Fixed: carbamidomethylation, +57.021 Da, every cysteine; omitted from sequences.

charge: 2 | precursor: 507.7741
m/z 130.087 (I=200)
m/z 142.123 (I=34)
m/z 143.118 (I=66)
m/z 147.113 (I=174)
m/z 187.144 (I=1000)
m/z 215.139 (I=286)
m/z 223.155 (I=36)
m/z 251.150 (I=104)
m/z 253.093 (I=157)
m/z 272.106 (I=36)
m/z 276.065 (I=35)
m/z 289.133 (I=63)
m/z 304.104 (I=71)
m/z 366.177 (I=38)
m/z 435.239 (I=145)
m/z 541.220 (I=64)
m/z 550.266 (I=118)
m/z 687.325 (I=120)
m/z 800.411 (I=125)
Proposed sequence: TLLHDCKK [very high]
Monoisotopic mass: 1013.5328 Da | Precursor mass error: +0.8 ppm | Matched intensity: 93% | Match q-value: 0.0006 | Observed mass: 1013.534 Da | Residues whose order the peaks leave open: T1-L2, C6-K7
Fragment ions:
mz,ion
130.087,y1-NH3
147.113,y1
187.144,a2
215.139,b2
223.155,LH-CO internal
251.150,LH internal
253.093,HD internal
276.065,DC internal
289.133,CK internal
366.177,LHD internal
435.239,y3
541.220,HDCK internal
550.266,y4
687.325,y5
800.411,y6

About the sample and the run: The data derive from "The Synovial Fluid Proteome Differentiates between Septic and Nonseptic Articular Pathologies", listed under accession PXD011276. Species sampled: Equus caballus. Experimental condition: material: synovial fluid; health: healthy; collection: post mortem, abattoir; extract: ProteoMiner low-abundance protein enrichment, on-bead tryptic digest. Digestion protease: trypsin. Instrument used: Q Exactive.